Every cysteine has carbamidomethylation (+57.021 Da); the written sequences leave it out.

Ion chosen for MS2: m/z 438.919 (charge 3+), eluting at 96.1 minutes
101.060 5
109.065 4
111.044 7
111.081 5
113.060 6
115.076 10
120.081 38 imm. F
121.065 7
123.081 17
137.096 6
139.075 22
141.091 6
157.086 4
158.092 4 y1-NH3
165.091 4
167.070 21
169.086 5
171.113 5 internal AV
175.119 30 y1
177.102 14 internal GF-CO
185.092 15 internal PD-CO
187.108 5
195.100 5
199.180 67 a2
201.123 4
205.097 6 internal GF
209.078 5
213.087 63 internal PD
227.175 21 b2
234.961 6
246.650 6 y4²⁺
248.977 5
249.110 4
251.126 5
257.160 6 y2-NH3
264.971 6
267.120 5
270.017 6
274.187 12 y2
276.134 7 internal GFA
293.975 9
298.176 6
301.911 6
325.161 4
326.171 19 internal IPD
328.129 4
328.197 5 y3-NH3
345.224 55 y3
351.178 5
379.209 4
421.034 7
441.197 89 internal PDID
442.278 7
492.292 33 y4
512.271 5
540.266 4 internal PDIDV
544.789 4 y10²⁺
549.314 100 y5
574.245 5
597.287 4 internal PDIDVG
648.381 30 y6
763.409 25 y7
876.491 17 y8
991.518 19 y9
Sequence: IIPDIDVGFAVR
Match confidence: 99%
Close rivals: none
Mods: none | Monoisotopic mass: 1313.7343 Da | Matched intensity: 74% | Backbone bonds with an ion: 10 of 11 | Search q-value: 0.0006 | Neutral mass: 1313.735 Da

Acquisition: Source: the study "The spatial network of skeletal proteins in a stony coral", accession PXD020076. The sample was obtained from Stylophora pistillata. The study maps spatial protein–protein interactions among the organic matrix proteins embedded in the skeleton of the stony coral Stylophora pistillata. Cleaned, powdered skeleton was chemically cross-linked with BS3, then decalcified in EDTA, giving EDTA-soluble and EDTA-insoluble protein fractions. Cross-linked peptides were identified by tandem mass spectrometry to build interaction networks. Sample details: material: skeleton (cleaned skeletal powder); treatment: BS3 cross-linking; extract: EDTA-insoluble skeletal organic matrix. The digesting enzyme was trypsin. The instrument used was Q Exactive HF.